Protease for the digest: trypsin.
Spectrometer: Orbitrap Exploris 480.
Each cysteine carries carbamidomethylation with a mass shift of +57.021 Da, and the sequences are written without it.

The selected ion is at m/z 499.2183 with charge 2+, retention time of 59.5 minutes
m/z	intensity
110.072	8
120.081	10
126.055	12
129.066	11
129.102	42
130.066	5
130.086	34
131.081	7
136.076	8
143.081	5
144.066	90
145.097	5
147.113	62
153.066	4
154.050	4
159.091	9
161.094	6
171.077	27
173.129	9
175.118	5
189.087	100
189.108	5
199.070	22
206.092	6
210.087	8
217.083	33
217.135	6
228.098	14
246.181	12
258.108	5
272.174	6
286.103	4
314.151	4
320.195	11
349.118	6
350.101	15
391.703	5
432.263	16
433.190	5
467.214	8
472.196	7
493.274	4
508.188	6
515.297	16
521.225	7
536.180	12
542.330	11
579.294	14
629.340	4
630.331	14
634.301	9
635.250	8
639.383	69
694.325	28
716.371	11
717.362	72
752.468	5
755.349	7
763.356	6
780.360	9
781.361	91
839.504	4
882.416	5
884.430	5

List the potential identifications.
DTSN(+0.98)M(+15.99)WVK
Estimated confidence: 0.98

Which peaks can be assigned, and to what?
y1-H2O = 129.102, y1-NH3 = 130.086, y1 = 147.113, imm. W = 159.091, a2 = 189.087, b2-H2O = 199.070, b2 = 217.083, y2 = 246.181, b3-H2O = 286.103, int(SN(+0.98)M(+15.99)) = 350.101, y3 = 432.263, y7-NH3++ = 433.190, y4-CH4SO = 515.297, int(SN(+0.98)M(+15.99)W) = 536.180, y4 = 579.294, y5-CH4SO = 630.331, y5 = 694.325, y6-CH4SO = 717.362, y6-H2O = 763.356, y6 = 781.361, y7 = 882.416

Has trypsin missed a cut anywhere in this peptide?
The peptide contains none.

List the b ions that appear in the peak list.
b2.